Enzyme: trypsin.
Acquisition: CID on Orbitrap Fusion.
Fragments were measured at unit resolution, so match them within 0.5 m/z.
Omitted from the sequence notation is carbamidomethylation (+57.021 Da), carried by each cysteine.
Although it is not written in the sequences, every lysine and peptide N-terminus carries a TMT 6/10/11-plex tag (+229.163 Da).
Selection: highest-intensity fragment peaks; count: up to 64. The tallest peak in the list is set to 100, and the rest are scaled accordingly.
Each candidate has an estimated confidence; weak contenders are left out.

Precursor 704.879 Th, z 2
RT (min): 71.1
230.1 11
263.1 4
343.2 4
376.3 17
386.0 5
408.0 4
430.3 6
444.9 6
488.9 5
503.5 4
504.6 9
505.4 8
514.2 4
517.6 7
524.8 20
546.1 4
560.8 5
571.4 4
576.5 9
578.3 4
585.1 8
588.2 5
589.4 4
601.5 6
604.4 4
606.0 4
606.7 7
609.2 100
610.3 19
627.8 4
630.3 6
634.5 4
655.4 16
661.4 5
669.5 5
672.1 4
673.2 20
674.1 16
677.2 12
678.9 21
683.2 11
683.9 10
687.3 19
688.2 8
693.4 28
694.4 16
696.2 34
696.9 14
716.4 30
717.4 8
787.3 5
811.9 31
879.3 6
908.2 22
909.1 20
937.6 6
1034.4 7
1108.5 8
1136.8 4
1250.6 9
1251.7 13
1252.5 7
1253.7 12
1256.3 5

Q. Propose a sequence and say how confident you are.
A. ATQADMGEK (high)

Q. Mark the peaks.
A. precursor-H2O++ = 696.2 | b(5) = 716.4 | y(4) = 693.4 | y(1) = 376.3 | y(4) isotope = 694.4 | y(7)++ = 504.6 | b(5) isotope = 717.4 | y(2) = 505.4 | y(8) = 1108.5 | b(4) = 601.5

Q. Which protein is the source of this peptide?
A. FYVE and coiled-coil domain-containing protein 1 (FYCO1, Q9BQS8), residues 1051 to 1059.